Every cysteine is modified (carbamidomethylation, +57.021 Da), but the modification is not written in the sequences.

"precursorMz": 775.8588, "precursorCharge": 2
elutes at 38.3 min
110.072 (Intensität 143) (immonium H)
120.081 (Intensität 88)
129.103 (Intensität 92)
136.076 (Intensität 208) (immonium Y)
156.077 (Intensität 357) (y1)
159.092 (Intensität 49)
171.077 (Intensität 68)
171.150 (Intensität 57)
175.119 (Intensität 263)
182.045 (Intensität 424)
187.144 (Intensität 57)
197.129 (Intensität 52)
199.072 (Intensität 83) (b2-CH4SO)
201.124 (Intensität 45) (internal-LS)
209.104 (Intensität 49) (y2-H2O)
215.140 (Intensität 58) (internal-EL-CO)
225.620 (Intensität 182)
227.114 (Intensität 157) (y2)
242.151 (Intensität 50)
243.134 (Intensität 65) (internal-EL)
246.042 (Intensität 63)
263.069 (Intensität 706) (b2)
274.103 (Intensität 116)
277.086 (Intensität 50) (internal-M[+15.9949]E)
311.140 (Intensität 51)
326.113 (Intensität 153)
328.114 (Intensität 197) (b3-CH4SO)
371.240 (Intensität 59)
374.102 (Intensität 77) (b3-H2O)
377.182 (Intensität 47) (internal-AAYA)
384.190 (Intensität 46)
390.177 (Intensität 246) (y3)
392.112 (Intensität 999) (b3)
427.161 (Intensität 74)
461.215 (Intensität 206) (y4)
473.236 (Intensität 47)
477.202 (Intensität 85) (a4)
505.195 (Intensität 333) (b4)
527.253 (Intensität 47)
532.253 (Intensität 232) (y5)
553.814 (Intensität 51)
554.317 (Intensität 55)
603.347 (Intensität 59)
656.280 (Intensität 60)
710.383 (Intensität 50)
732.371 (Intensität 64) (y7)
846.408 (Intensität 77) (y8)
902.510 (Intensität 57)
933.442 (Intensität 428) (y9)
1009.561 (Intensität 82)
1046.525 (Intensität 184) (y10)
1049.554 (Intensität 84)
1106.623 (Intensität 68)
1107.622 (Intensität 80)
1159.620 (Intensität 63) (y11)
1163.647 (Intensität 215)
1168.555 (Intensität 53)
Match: DM[+15.9949]ELLSNSLAAYAH
Conf.: 0.99
Elemental formula: C66H103N17O24S; Error: -3.4 ppm; Intensity explained: 64%; Bond coverage: 11 of 13; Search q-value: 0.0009; Protein match: Protein eva-1 homolog B (Eva1b, Q8K2Y3); Location: 7-20; Species: Mus musculus; Neutral mass: 1549.703 Da

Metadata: Origin (species): Mus musculus. Sample conditions: strain: NIH3T3; material: cell lysate; extract: biotinylated 20(S)-hydroxycholesterol probe pulldown. Digest: trypsin. Spectra were acquired by HCD fragmentation.